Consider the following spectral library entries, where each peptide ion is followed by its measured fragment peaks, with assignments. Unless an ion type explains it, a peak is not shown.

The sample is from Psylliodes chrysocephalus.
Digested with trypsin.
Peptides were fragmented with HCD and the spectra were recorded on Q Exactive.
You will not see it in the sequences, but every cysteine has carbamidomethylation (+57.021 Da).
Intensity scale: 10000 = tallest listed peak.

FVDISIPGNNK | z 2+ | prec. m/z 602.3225
86.097 (1766) = imm. L/I
120.081 (6309) = imm. F
129.103 (381) = y1-H2O
147.113 (135) = y1
173.128 (311) = int. IS-CO
201.123 (1219) = int. IS
215.102 (118) = int. VD
219.149 (8594) = a2
229.118 (380) = int. DI
247.144 (2737) = b2
261.157 (531) = y2
269.124 (468) = int. PGN
298.140 (388) = int. DIS-H2O
316.150 (354) = int. DIS
358.176 (118) = y3-NH3
362.171 (4260) = b3
375.201 (293) = y3
383.167 (455) = int. PGNN
432.221 (423) = y4
512.248 (1378) = y5-NH3
529.273 (10000) = y5
544.275 (427) = b5-H2O
562.289 (274) = b5
642.355 (957) = y6
729.390 (2139) = y7
842.476 (671) = y8
957.499 (2421) = y9
Confidence: firm, 99%

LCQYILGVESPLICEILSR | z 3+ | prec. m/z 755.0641
157.097 (1613) = int. GV
171.113 (523) = int. LG
173.128 (790) = int. LS-CO
175.119 (1937) = y1
183.149 (3064) = int. PL-CO
185.091 (640) = int. SP
199.180 (797) = int. IL-CO
201.123 (1659) = int. LS
211.144 (3335) = int. PL
215.139 (1801) = int. EI-CO
217.082 (590) = int. ES
227.174 (742) = int. IL
229.118 (1488) = int. VE
243.134 (2181) = int. EI
262.151 (2593) = y2
274.120 (2148) = b2
286.140 (865) = int. GVE
298.176 (1833) = int. SPL
375.234 (2412) = y3
399.224 (649) = int. LGVE
402.177 (1494) = b3
405.211 (692) = int. QYI
488.319 (1493) = y4
550.808 (6587) = y9^2+
565.241 (3394) = b4
594.324 (1669) = y10^2+
617.359 (2274) = y5
650.328 (797) = y11-NH3^2+
678.326 (3323) = b5
777.394 (9556) = y6
791.409 (1926) = b6
848.428 (3833) = b7
890.480 (6265) = y7
947.498 (1354) = b8
1003.565 (2715) = y8
1100.614 (10000) = y9
1187.647 (3538) = y10
1316.679 (2274) = y11
Confidence: firm, 99%